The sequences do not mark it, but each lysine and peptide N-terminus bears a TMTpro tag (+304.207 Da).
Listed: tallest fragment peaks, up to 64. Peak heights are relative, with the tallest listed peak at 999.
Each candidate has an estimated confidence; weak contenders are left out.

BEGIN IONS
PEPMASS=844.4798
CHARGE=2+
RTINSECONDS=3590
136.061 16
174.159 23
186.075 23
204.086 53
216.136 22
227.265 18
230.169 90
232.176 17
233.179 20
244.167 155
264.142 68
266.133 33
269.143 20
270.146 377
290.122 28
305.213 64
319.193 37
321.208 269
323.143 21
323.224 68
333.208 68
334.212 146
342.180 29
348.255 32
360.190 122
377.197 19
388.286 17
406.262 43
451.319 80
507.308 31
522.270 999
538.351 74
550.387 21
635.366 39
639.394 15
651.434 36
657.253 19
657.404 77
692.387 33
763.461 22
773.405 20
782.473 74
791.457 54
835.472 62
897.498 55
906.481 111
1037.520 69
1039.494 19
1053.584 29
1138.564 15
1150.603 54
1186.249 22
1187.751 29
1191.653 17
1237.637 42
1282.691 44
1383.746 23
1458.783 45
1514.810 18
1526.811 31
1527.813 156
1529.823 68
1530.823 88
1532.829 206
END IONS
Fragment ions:
305.213 → cleaved tag
406.262 → b1
451.319 → y1
507.308 → b2
538.351 → y2
635.366 → b3
651.434 → y3
692.387 → b4
763.461 → a5
782.473 → y4
791.457 → b5
835.472 → precursor-H2O 2+
897.498 → y5
906.481 → b6
1037.520 → b7
1053.584 → y7
1150.603 → b8
1237.637 → b9
1282.691 → y9
Sequence: TTQGVDMISK (confidence 0.99)
Modifications: only the fixed ones; Elemental formula: C60[13C]14H128N14[15N]4O23S; Monoisotopic mass: 1686.9472 Da; Share of listed intensity explained: 22%; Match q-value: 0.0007; Organism: Homo sapiens; Observed mass: 1686.945 Da; Termini: one end was not made by the enzyme

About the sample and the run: Material from Homo sapiens was analysed. The study asks how MEK inhibition changes the repertoire of MHC-I-presented peptides in NRAS or BRAF mutant melanoma cell lines. Quantitative immunopeptidomics, with ubiquitination and protein expression profiling, compared MEK inhibitor-treated cells with controls to find upregulated tumor antigens that can then be targeted with pMHC-specific T cell engagers and antibody drug conjugates. The sample: strain: SK-MEL-28; material: melanoma cells. The proteins underwent trypsin digestion. Spectra from Orbitrap Exploris 480, fragmentation method HCD.